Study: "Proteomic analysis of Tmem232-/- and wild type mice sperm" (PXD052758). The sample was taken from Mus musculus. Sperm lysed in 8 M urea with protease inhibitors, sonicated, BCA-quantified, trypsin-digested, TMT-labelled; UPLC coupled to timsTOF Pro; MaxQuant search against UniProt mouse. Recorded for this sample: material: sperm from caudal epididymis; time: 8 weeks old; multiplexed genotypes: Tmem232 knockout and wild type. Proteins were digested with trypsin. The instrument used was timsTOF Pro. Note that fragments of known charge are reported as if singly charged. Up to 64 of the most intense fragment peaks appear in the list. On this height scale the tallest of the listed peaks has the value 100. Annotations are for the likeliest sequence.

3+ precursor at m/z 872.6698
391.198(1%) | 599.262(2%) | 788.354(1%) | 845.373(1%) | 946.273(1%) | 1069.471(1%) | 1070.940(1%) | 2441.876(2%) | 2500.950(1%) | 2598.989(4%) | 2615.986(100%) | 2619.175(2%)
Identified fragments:
* 391.20 = y_3 +TDR
* 788.35 = y_7
* 845.37 = y_8 +G
* 1069.47 = y_10 +SH
* 599.26 = y_12++ +GA
* 2500.95 = y_23
* 946.27 = b_8
* 2441.88 = b_23
* 2615.99 = parent
Ranked matches:
1) DC[+57.0215]NSC[+57.0215]GDHFNPDGASHGGPQDTDR (confidence 90%)
Matched intensity: 94%
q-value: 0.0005
Protein match: Copper chaperone for superoxide dismutase (Ccs, Q9WU84)
Taxon: Mus musculus
Measured neutral mass: 2614.988 Da
Stretches of unproven order: C2-H8, F9-D12, G13-A14, S15-H16, G18-D21, T22-D23